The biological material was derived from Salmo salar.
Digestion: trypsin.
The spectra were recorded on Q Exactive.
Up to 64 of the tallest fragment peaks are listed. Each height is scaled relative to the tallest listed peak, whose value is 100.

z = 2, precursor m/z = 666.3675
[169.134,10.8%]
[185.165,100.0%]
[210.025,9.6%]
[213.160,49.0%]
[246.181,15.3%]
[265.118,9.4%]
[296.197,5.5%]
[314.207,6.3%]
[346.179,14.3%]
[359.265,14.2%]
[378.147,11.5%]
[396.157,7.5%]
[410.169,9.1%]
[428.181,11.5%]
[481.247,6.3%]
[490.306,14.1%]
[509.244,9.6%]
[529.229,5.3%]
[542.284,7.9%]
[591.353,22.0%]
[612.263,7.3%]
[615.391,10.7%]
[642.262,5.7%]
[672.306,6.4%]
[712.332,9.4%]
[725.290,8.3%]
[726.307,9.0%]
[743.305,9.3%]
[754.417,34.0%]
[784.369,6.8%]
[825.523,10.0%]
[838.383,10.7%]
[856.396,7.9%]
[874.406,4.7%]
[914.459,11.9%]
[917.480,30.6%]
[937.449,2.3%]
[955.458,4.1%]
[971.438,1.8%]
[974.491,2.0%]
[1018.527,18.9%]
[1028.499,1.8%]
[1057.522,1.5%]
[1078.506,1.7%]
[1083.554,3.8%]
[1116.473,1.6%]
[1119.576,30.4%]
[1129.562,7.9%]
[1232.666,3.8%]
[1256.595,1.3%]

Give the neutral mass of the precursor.
1330.720 Da [(m/z − 1.00728) × 2].

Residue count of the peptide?
Peptide length = 11 residues.

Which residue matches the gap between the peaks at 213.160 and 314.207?
Spacing 101.047 -> threonine (T), residue mass 101.048.

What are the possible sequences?
VLTTYYTMLVK (very high)

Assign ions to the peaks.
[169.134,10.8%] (?)
[185.165,100.0%] (a2)
[210.025,9.6%] (?)
[213.160,49.0%] (b2)
[246.181,15.3%] (y2)
[265.118,9.4%] (internal TY)
[296.197,5.5%] (b3-H2O)
[314.207,6.3%] (b3)
[346.179,14.3%] (internal TML)
[359.265,14.2%] (y3)
[378.147,11.5%] (internal YTM-H2O)
[396.157,7.5%] (internal YTM)
[410.169,9.1%] (internal TYY-H2O)
[428.181,11.5%] (internal TYY)
[481.247,6.3%] (?)
[490.306,14.1%] (y4)
[509.244,9.6%] (internal YTML)
[529.229,5.3%] (internal TTYY)
[542.284,7.9%] (?)
[591.353,22.0%] (y5)
[612.263,7.3%] (?)
[615.391,10.7%] (?)
[642.262,5.7%] (?)
[672.306,6.4%] (?)
[712.332,9.4%] (?)
[725.290,8.3%] (?)
[726.307,9.0%] (?)
[743.305,9.3%] (?)
[754.417,34.0%] (y6)
[784.369,6.8%] (?)
[825.523,10.0%] (?)
[838.383,10.7%] (?)
[856.396,7.9%] (?)
[874.406,4.7%] (?)
[914.459,11.9%] (?)
[917.480,30.6%] (y7)
[937.449,2.3%] (?)
[955.458,4.1%] (b8-H2O)
[971.438,1.8%] (?)
[974.491,2.0%] (?)
[1018.527,18.9%] (y8)
[1028.499,1.8%] (?)
[1057.522,1.5%] (?)
[1078.506,1.7%] (?)
[1083.554,3.8%] (?)
[1116.473,1.6%] (?)
[1119.576,30.4%] (y9)
[1129.562,7.9%] (?)
[1232.666,3.8%] (y10)
[1256.595,1.3%] (?)

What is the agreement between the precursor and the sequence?
m/z calculated: 666.3676. Resulting error: -0.2 ppm.

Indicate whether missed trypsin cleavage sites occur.
No missed sites.

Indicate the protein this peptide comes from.
Complement C3 (LOC106569365, A0A1S3LZ12), residues 1331 to 1341.